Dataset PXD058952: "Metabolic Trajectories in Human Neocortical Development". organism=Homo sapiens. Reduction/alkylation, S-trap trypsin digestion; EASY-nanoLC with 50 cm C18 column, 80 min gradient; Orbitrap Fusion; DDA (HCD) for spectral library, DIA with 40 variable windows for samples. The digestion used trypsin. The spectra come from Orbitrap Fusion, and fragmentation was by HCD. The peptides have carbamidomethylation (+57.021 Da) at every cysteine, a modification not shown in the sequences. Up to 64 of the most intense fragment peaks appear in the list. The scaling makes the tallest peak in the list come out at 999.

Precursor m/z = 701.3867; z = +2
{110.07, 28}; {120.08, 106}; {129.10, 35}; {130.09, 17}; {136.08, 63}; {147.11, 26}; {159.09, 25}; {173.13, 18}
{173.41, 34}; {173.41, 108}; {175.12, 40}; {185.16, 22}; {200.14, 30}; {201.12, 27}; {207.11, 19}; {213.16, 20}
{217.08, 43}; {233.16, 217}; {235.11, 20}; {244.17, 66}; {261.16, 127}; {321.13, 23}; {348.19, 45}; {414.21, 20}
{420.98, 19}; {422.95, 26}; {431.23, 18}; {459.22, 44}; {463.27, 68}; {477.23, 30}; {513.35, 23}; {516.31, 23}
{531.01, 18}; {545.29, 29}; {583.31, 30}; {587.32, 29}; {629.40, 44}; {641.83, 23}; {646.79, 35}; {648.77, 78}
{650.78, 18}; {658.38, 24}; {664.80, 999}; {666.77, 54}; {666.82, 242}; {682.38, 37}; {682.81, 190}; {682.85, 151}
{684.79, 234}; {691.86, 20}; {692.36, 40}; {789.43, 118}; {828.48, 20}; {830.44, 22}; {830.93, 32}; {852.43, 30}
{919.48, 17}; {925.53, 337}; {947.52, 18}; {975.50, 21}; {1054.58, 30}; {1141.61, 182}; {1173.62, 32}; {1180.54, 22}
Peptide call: LFSEPGLLSDVPK, probability 0.99
Matched intensity: 31%
Bond coverage: 8 of 12
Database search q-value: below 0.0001
From protein: Neurogenic differentiation factor 2 (NEUROD2, Q15784)
Residues: 5-17
Assignments: y9 925.53, a2 233.16, y11 1141.61, b2 261.16, imm(F) 120.08, y9^2+ 463.27, y2 244.17, b3 348.19, b4-18 459.22, y1-18 129.10, y10 1054.58, b4 477.23, int. PGLLSD 583.31, y5 545.29, y1 147.11, y6 658.38, y8 828.48, y1-17 130.09